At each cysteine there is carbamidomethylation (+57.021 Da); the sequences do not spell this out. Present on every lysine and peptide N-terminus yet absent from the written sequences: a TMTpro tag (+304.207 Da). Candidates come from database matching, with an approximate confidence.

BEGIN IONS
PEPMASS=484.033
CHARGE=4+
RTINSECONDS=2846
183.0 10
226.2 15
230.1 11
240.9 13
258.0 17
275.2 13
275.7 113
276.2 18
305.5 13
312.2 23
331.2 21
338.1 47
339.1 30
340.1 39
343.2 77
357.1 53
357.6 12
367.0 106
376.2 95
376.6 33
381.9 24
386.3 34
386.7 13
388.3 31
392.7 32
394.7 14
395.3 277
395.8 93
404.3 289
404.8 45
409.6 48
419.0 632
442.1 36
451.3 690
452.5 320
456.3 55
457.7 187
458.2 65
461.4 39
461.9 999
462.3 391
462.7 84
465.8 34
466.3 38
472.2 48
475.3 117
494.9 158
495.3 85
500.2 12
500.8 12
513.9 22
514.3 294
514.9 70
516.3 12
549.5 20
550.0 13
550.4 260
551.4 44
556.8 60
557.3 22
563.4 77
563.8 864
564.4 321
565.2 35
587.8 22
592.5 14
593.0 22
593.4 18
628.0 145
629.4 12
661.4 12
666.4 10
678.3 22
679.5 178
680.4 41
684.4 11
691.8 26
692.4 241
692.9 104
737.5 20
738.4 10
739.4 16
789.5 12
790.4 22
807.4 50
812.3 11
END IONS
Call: RDSGGHLVQEVK (99%)
Elemental formula: C71[13C]14H143N21[15N]4O25; Explained intensity: 59%; Bond coverage: 7 of 11; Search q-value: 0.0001; Protein: Putative ABC transporter ATP-binding protein (KY5_7779, A0A291QMP8); Protein positions: 182-193; Precursor neutral mass: 1932.103 Da; Residues the ladder does not order: D2-H6
Ion assignments: 275.7 (y2(2+)); 404.3 (y4(2+)); 419.0 (b9(3+)); 451.3 (y1); 457.7 (b6(2+)); 461.4 (b1); 461.9 (b10(3+)); 495.3 (b11(3+)); 514.3 (b7(2+)); 550.4 (y2); 551.4 (y2 isotope); 563.8 (b8(2+)); 628.0 (b9(2+)); 679.5 (y3); 680.4 (y3 isotope); 692.4 (b10(2+) or a4); 807.4 (y4)

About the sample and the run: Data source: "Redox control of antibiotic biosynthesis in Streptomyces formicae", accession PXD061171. The sample originates from Streptomyces formicae. Experimental condition: material: whole-cell biomass; medium: SFM agar; time: 5 days growth. The digesting enzyme was trypsin. Spectra were acquired by CID fragmentation; the instrument was Orbitrap Eclipse. Fragment m/z values are accurate only to about 0.5.